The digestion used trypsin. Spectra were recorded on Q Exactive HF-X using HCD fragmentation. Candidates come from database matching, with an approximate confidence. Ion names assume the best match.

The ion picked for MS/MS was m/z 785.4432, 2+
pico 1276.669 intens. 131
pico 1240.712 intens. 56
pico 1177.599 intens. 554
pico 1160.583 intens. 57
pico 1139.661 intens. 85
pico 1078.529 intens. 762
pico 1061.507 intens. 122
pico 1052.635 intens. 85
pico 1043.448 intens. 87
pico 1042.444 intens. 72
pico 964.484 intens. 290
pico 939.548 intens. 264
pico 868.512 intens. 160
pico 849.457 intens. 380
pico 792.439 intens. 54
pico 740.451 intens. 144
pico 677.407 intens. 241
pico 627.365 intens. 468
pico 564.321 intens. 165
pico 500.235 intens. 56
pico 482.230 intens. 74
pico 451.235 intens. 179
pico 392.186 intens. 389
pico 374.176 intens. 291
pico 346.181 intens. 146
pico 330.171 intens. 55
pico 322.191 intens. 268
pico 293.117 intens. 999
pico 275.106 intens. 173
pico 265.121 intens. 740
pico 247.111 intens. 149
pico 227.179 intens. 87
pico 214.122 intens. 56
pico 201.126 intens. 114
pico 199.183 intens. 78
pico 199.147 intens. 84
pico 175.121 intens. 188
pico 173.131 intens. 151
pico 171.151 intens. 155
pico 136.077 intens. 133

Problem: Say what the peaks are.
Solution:
173.131	a2
175.121	y1
201.126	b2
330.171	b3
627.365	y5
740.451	y6
868.512	y7
939.548	y8
1052.635	y9
1139.661	y10
1240.712	y11

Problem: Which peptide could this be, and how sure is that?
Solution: SIETSLAQIPNLQR (prob. 0.99)

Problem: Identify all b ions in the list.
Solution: b2 and b3.

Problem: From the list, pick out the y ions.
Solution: y1, y5, y6, y7, y8, y9, y10 and y11.

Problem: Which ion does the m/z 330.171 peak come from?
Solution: It is b3 at m/z 330.171: the first 3 residues (SIE), charge 1+.